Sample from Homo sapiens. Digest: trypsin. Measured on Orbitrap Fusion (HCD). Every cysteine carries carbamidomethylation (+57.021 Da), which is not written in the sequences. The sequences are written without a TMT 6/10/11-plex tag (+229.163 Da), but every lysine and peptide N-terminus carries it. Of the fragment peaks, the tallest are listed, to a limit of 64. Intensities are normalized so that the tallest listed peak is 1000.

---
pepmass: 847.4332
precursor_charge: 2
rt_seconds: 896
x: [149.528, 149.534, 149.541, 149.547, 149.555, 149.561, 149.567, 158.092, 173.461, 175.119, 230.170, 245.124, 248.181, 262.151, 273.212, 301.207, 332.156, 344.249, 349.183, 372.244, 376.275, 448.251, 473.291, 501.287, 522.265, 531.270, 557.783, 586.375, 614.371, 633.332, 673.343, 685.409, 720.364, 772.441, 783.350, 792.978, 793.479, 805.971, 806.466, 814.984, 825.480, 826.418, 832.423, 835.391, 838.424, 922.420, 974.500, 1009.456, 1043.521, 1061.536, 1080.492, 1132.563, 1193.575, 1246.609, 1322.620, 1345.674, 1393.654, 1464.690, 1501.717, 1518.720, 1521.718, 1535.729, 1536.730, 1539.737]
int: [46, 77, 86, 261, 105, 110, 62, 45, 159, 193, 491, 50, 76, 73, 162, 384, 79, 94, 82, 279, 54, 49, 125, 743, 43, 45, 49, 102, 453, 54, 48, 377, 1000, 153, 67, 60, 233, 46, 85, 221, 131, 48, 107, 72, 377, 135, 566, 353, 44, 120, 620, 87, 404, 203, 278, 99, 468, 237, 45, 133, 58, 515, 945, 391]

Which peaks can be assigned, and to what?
{"y1": 175.119, "y2": 262.151, "y3": 349.183, "y4": 448.251, "y6": 633.332, "y7": 720.364, "y8": 835.391, "y9": 922.420, "y10": 1009.456, "y11": 1080.492, "y12": 1193.575, "y13": 1322.620, "y14": 1393.654, "b1": 301.207, "b2": 372.244, "b3": 501.287, "b4": 614.371, "b5": 685.409, "b6": 772.441, "b8": 974.500, "b9": 1061.536, "b10": 1132.563, "b11": 1246.609, "b12": 1345.674, "y1-NH3": 158.092, "y2-NH3": 245.124, "y3-NH3": 332.156, "b9-H2O": 1043.521, "a1": 273.212, "a2": 344.249, "a3": 473.291, "a4": 586.375, "prec-H2O++": 838.424, "cleaved tag": 230.170}

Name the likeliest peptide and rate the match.
AAEIASSDSANVSSR
Reliability: 0.99

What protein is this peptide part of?
Phosphatidylinositol 4,5-bisphosphate 3-kinase catalytic subunit beta isoform (PIK3CB, P42338), residues 515 to 529.

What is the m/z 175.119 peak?
m/z 175.119 is labelled y1, which refers to the last residue (R), charge 1+.

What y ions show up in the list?
y1, y2, y3, y4, y6, y7, y8, y9, y10, y11, y12, y13 and y14.